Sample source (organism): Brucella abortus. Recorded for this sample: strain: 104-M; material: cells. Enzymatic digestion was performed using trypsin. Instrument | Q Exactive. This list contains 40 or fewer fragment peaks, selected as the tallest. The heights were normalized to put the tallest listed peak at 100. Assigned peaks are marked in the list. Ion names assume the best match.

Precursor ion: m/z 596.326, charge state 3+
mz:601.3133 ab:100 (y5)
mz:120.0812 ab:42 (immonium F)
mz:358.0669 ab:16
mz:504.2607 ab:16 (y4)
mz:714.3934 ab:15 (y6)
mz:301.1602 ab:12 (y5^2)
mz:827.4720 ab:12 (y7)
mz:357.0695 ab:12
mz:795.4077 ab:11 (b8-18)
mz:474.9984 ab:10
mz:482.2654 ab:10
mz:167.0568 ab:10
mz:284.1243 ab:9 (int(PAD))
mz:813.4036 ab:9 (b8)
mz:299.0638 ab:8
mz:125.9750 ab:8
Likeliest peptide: MPADVVSIFILPPTMR (highly likely)
Mods: none | Bonds covered: 5 of 15 | Protein match: Guanylate kinase (gmk, Q57EQ3) | Location: 124-139 | Species: Brucella abortus | Order not shown by the fragments: M1-I8, P13-R16